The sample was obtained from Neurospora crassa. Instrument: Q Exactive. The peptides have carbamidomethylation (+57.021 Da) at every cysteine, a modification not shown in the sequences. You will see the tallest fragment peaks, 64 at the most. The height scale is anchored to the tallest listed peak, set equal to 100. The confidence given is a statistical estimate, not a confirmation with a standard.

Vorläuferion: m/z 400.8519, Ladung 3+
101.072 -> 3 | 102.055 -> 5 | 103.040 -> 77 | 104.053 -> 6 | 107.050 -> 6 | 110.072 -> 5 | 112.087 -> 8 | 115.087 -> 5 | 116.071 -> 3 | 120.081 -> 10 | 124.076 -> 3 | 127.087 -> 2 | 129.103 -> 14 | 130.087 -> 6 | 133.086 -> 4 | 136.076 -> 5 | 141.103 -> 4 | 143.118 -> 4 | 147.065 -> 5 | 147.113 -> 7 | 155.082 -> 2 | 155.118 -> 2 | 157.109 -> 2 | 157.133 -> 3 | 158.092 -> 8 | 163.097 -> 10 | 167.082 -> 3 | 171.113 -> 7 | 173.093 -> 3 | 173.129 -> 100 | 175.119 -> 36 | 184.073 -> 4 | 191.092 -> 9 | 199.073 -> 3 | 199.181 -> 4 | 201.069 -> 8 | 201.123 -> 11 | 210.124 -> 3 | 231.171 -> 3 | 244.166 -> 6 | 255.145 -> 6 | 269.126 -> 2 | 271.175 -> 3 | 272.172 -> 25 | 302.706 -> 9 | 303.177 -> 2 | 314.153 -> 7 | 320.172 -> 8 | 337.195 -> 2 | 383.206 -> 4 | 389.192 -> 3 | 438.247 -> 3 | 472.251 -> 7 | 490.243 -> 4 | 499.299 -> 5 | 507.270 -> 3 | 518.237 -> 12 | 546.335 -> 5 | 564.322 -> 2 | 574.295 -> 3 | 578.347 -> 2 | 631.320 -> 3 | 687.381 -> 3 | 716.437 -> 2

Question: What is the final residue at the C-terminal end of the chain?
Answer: Arginine [R].

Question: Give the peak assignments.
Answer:
- 175.119: y1+
- 272.172: y2+
- 518.237: b4-H3PO4+
- 112.087: imm. R-NH3
- 158.092: y1-NH3+
- 320.172: b2+
- 472.251: y4+
- 255.145: y2-NH3+
- 136.076: imm. Y
- 102.055: imm. E
- 383.206: y3-H2O+
- 389.192: b3-H3PO4+
- 631.320: b5-H3PO4+
- 157.109: y1-H2O+

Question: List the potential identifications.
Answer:
* RYS(+79.97)ELAEPR | almost certain

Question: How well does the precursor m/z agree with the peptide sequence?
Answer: m/z calculated: 400.8518. Resulting error: +0.2 ppm.

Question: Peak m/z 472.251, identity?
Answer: Ion y4+ is the peak at m/z 472.251: the last 4 residues (AEPR), charge 1+.